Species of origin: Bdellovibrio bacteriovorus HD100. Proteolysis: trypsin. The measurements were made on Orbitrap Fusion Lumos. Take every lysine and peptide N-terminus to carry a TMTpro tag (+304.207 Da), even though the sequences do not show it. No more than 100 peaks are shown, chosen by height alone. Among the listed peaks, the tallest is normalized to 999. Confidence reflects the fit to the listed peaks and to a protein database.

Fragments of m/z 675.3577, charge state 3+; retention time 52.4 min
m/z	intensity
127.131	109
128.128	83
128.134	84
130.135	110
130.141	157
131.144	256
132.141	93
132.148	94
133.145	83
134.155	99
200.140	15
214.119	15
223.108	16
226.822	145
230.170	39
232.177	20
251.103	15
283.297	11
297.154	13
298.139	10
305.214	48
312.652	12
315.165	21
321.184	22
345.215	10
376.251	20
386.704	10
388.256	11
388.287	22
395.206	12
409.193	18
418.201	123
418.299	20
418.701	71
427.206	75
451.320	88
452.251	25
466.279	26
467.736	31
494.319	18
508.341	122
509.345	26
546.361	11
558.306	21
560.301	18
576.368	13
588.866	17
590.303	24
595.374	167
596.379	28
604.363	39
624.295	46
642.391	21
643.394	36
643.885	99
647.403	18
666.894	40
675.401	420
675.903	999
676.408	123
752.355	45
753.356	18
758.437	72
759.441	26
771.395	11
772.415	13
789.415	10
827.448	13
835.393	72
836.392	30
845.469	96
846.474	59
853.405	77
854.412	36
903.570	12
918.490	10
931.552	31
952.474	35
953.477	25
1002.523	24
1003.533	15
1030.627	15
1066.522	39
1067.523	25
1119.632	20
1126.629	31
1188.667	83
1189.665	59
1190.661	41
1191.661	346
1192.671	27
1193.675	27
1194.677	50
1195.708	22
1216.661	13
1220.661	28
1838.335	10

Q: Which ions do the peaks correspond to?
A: 451.320 (y1 +K), 508.341 (y2 +G), 595.374 (y3 +S), 758.437 (y4 +Y), 845.469 (y5 +S), 452.251 (b1 +M[Oxidation]), 624.295 (b3 +GD), 752.355 (b4 +Q), 853.405 (b5 +T), 952.474 (b6 +V), 1066.522 (b7 +N), 560.301 (b3-64), 835.393 (b5-18), 1002.523 (b7-64), 297.154 (internal TVN-18), 315.165 (internal TVN), 305.214 (whole tag), 127.131 (tag reporter), 128.128 (tag reporter), 128.134 (tag reporter), 130.135 (tag reporter), 130.141 (tag reporter), 131.144 (tag reporter), 132.141 (tag reporter), 132.148 (tag reporter), 133.145 (tag reporter), 134.155 (tag reporter), 509.345 (y2 13C), 596.379 (y3 13C), 753.356 (b4 13C), 759.441 (y4 13C), 836.392 (b5-18 13C), 846.474 (y5 13C), 854.412 (b5 13C), 953.477 (b6 13C), 1003.533 (b7-64 13C), 1067.523 (b7 13C)

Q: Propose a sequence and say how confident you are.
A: M[Oxidation]GDQTVNISYSGK
Confidence in the match: 0.99
Lower-ranked matches: none close

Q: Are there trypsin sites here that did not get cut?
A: No.

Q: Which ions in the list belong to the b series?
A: b1, b3, b4, b5, b6 and b7.

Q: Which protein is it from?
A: Phosphate-specific transport system accessory protein PhoU (phoU, Q6MP49), residues 96 to 108.